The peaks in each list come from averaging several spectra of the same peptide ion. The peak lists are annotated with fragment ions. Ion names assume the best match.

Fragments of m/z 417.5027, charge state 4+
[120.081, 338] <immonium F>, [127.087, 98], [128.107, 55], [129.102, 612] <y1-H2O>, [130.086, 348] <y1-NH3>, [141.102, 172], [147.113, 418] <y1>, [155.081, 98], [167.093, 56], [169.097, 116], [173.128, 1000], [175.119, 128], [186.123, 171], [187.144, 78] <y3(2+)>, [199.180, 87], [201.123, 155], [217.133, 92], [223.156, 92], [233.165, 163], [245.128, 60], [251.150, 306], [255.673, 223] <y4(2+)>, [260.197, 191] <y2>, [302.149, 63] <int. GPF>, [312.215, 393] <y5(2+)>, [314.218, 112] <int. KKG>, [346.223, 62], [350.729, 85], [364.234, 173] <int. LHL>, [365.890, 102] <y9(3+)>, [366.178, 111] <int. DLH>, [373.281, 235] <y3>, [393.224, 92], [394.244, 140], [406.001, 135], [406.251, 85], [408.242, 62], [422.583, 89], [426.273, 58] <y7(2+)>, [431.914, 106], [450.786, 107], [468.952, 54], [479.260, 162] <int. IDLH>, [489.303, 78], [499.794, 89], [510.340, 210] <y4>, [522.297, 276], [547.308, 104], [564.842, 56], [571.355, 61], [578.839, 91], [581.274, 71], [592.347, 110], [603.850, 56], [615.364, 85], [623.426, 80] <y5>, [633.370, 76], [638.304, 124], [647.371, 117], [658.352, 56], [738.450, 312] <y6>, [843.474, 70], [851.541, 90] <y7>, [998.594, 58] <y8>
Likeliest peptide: [Carboxymethyl]-SLKKGPFIDLHLLK
Confidence: very high, 99%
Modifications: carboxymethylation on the N-terminus; Chemical formula: C79H131N19O20; Calculated monoisotopic mass: 1665.9818 Da; Intensity explained: 45%; Source protein: Small ribosomal subunit protein uS19 (rpsS, P0A7U3); Position in protein: 4-17; Order not fixed by the main ion series: S1-G5

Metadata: Taxon: Escherichia coli. Fragmentation was done with HCD.